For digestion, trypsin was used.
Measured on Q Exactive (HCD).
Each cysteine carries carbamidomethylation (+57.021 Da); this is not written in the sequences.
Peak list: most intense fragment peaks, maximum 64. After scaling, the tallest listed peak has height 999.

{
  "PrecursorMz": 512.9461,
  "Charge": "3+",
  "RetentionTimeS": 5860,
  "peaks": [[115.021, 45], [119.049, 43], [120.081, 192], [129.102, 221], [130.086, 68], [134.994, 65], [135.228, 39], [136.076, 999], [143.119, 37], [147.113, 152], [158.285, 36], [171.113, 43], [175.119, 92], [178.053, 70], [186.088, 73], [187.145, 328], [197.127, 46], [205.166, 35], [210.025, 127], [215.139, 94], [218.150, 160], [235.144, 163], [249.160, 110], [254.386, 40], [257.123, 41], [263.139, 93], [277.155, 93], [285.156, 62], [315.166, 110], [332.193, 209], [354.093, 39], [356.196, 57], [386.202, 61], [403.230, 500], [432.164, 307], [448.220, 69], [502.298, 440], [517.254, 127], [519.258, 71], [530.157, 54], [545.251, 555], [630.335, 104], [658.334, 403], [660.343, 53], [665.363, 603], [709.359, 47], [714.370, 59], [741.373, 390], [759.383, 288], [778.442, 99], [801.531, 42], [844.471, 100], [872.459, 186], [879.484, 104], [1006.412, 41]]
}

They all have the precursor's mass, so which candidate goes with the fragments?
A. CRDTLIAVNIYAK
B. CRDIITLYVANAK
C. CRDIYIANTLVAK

Option B, CRDIITLYVANAK. Matched b and y ions: 6 for A, 13 for B and 5 for C.

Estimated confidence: 0.99
Ions assigned: 129.102 is y1-H2O | 130.086 is y1-NH3 | 136.076 is immonium Y | 143.119 is internal VA-CO | 147.113 is y1 | 171.113 is internal VA | 186.088 is internal AN | 187.145 is internal IT-CO | 197.127 is internal IT-H2O | 215.139 is internal IT | 218.150 is y2 | 235.144 is internal YV-CO | 249.160 is internal LY-CO | 257.123 is internal ANA | 263.139 is internal YV | 277.155 is internal LY | 285.156 is internal VAN | 315.166 is y3-NH3 | 332.193 is y3 | 356.196 is internal VANA | 386.202 is y4-NH3 | 403.230 is y4 | 432.164 is b3 | 448.220 is internal YVAN | 502.298 is y5 | 517.254 is a4 | 545.251 is b4 | 630.335 is a5 | 658.334 is b5 | 660.343 is b11++ | 665.363 is y6 | 741.373 is b6-H2O | 759.383 is b6 | 778.442 is y7 | 844.471 is a7 | 872.459 is b7